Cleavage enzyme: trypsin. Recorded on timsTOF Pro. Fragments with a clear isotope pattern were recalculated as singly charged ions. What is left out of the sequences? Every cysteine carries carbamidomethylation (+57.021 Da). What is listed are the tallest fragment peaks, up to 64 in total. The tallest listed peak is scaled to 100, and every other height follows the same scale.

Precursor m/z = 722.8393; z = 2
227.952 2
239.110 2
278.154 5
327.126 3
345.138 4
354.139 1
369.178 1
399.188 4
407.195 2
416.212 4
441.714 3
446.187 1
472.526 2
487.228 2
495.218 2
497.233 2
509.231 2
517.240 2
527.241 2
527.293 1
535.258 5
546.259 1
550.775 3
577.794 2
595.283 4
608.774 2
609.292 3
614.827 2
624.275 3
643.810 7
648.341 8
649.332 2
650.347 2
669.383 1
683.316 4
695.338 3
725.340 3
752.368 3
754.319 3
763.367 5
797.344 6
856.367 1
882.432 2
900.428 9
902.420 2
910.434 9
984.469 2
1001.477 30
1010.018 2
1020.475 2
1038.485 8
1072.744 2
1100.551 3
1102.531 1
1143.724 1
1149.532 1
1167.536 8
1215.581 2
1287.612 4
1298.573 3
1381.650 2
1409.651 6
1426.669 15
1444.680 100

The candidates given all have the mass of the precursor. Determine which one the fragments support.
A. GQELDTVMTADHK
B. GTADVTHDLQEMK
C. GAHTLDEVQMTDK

The answer is B. Counting the matched b and y ions gives 2 for A, 17 for B and 2 for C.

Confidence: confident, 99%
Peaks accounted for: 278.154 is y2, 407.195 is y3, 535.258 is y4, 648.341 is y5, 763.367 is y6, 900.428 is y7, 1001.477 is y8, 1100.551 is y9, 550.775 is y9 2+, 1215.581 is y10, 643.810 is y11 2+, 345.138 is b4, 797.344 is b8, 910.434 is b9, 1038.485 is b10, 1167.536 is b11, 1298.573 is b12, 517.240 is y4-H2O, 441.714 is y7-H2O 2+, 327.126 is b4-H2O, 527.241 is b6-H2O, 1020.475 is b10-H2O, 1149.532 is b11-H2O, 882.432 is a9, 1444.680 is p, 354.139 is internal-THD